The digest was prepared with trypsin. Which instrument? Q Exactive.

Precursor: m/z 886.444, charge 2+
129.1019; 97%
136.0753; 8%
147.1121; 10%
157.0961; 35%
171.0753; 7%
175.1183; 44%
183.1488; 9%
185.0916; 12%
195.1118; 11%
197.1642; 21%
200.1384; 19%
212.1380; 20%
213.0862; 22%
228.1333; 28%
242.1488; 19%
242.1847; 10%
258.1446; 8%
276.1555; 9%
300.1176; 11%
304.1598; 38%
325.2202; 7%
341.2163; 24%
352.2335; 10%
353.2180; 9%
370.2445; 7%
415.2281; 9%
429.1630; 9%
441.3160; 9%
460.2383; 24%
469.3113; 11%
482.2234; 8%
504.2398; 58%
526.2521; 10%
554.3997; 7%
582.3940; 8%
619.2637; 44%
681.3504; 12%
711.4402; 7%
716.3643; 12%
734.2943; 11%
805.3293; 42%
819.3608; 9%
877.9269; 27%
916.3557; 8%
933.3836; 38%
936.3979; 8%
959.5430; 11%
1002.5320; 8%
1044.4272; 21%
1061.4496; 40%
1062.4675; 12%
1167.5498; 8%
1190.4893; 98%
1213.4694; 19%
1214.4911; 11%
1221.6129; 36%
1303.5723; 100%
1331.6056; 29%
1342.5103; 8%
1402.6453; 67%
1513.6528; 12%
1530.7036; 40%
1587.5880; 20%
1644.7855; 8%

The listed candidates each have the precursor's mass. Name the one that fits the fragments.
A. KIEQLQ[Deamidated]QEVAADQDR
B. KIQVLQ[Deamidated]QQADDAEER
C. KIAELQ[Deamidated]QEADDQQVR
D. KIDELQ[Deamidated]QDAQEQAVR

Candidate B. Matching the b and y ions to the spectrum gives 3 for A, 17 for B, 3 for C and 3 for D.

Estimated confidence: 0.99
Peaks accounted for:
- y1, 175.1183
- int(QV-CO), 200.1384
- int(QV), 228.1333
- int(IQ), 242.1488
- b2, 242.1847
- y2, 304.1598
- int(IQV), 341.2163
- b3-H2O, 352.2335
- b3-NH3, 353.2180
- b3, 370.2445
- a4, 441.3160
- b4, 469.3113
- y4, 504.2398
- a5, 554.3997
- b5, 582.3940
- y5, 619.2637
- b6, 711.4402
- y6, 734.2943
- y7, 805.3293
- parent-NH3++, 877.9269
- y8-NH3, 916.3557
- y8, 933.3836
- y9-NH3, 1044.4272
- y9, 1061.4496
- y10, 1190.4893
- y11, 1303.5723
- y12, 1402.6453
- y13-NH3, 1513.6528
- y13, 1530.7036